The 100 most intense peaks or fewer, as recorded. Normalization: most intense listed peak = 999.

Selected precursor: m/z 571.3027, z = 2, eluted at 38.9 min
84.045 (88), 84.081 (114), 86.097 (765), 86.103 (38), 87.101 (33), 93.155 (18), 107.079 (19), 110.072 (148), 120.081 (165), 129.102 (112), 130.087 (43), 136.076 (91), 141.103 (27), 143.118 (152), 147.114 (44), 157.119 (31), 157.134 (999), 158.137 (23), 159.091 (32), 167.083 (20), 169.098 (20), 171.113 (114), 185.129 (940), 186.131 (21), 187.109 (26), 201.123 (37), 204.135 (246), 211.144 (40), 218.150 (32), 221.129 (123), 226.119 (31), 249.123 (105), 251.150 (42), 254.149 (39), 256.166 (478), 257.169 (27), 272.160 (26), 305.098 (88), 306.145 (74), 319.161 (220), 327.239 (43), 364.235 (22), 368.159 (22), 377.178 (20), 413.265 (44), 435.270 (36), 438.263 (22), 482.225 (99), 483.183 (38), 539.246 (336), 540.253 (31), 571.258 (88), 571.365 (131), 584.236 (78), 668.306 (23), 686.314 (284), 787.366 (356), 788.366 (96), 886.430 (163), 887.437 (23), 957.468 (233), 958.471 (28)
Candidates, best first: {"ALAVTFGYDGK": 0.99}
Elemental formula: C53H80N12O16 | Theoretical neutral mass: 1140.5815 Da | Intensity explained: 85% | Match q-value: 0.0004 | Stretches of unproven order: A1-L2
Explained peaks: K-NH3 immonium at 84.08, L/I immonium at 86.10, L/I immonium isotope at 87.10, F immonium at 120.08, y1-H2O at 129.10, y1-NH3 at 130.09, Y immonium at 136.08, internal-AV-CO at 143.12, y1 at 147.11, a2 at 157.13, a2 isotope at 158.14, internal-AV at 171.11, b2 at 185.13, b2 isotope at 186.13, y2-NH3 at 187.11, internal-VT at 201.12, y2 at 204.14, internal-TF-CO at 221.13, internal-TF at 249.12, internal-AVT-H2O at 254.15, b3 at 256.17, b3 isotope at 257.17, internal-AVT at 272.16, internal-TFG at 306.15, y3 at 319.16, internal-FGY at 368.16, y4 at 482.23, y5 at 539.25, y5 isotope at 540.25, y6-H2O at 668.31, y6 at 686.31, y7 at 787.37, y7 isotope at 788.37, y8 at 886.43, y8 isotope at 887.44, y9 at 957.47, y9 isotope at 958.47

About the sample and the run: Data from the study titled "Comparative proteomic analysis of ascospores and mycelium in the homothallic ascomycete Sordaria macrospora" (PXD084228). Sample organism: Sordaria macrospora. The study compares the proteomes of wild-type Sordaria macrospora sexual spores (ascospores) and vegetative mycelium to understand spore stress resistance. Three biological replicates per stage were analysed by label-free quantitative LC-MS after gel fractionation of each sample. Recorded for this sample: genotype: wild type; medium: SWG medium. The peptides come from proteins digested with trypsin. Fragmentation was carried out by HCD, with Q Exactive HF as the instrument.